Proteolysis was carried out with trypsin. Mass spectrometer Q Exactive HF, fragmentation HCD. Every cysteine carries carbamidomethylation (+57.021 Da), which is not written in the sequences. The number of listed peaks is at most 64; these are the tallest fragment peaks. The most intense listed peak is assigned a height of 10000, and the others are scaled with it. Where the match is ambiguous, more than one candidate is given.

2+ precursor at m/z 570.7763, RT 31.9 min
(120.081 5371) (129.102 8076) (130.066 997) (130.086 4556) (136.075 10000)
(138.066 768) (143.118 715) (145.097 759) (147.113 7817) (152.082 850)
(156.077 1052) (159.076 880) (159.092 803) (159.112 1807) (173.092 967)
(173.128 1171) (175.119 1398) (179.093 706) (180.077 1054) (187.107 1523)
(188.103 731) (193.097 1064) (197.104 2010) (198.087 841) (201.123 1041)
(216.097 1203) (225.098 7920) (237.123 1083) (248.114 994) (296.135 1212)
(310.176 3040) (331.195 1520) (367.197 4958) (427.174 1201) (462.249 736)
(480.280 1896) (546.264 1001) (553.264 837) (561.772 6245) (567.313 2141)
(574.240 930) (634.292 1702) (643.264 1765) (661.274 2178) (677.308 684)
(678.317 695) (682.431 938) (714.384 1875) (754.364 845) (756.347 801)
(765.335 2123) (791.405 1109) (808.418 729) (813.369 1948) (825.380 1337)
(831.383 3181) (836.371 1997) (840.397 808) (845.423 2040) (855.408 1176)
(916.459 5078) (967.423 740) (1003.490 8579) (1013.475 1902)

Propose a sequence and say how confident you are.
HSAMFSLGYK
Estimated probability: 0.99
Runners-up: nothing close

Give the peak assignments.
imm. Y: 136.075
y9: 1003.490
y1-18: 129.102
b2: 225.098
y1: 147.113
parent-18^2: 561.772
imm. F: 120.081
y8: 916.459
y3: 367.197
y1-17: 130.086
b8: 831.383
y2: 310.176
b6: 661.274
y5: 567.313
y7: 845.423
a2: 197.104
b8-18: 813.369
y4: 480.280
y6: 714.384
b6-18: 643.264
b3: 296.135
b4: 427.174
int(SL-28): 173.128
int(SL): 201.123
b5: 574.240
int(SA): 159.076
b7-18: 756.347